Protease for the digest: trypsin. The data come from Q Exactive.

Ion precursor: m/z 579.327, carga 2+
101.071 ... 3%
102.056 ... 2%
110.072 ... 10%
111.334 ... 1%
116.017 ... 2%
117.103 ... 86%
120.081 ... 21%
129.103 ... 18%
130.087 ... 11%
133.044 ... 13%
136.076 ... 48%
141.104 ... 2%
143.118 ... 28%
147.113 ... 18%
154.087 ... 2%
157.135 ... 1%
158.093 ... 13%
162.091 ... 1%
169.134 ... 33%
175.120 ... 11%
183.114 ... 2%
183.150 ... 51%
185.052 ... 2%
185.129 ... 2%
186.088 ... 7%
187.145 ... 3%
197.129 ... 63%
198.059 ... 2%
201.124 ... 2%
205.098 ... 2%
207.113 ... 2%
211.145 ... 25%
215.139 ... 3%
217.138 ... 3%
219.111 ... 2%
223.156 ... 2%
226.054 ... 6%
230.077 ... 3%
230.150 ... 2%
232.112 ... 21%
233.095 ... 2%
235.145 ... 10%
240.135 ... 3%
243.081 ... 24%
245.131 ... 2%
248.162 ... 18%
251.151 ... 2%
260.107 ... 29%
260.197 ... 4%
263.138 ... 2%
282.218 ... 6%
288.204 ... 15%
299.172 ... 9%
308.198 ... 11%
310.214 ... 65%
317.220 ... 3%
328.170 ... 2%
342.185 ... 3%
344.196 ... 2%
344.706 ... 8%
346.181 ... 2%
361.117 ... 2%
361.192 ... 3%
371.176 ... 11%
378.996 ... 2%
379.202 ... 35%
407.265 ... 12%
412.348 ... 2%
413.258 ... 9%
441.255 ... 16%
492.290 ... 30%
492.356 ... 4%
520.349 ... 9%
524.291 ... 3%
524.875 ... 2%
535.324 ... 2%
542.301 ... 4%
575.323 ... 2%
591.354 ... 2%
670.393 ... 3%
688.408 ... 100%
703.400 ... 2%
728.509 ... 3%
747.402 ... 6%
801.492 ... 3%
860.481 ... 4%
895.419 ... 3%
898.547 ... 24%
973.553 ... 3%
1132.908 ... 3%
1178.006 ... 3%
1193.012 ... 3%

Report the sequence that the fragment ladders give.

A precursor at m/z 579.327 with charge 2+ means a neutral mass of 1156.639 Da.

y ions, from the C-terminus, starting at water plus a proton (19.018):
y1 147.113: +128.095 = K
y2 248.162: +101.049 = T
y3 379.202: +131.040 = M
y4 492.290: +113.088 = L/I
y5 591.354: +99.064 = V
y6 688.408: +97.054 = P
y7 801.492: +113.084 = L/I
y8 898.547: +97.055 = P
Intact peptide (MH+) less the final y ion: 259.10 = a gap that fits C(+57.02) + V, or M + Q (order open)

So far the sequence reads [259.10]PLPVLMTK, with masses in place of the unread parts. Each L may be isoleucine.

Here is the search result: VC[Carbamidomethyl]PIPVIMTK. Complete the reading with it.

- VC[Carbamidomethyl]: calculated 259.099, observed 259.10
Total: 1156.635 Da calculated, 1156.639 Da from the precursor.

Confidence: 0.99
Matched peaks:
129.103 y1-H2O
130.087 y1-NH3
133.044 immonium C(cam)
147.113 y1
230.150 y2-H2O
232.112 a2
248.162 y2
260.107 b2
308.198 PIP internal
310.214 IPV internal
328.170 IMT-H2O internal
344.706 y6(2+)
346.181 IMT internal
361.192 y3-H2O
371.176 C[Carbamidomethyl]PI internal
379.202 y3
407.265 PIPV internal
441.255 PVIM internal
492.290 y4
520.349 PIPVI internal
542.301 PVIMT internal
591.354 y5
670.393 y6-H2O
688.408 y6
801.492 y7
898.547 y8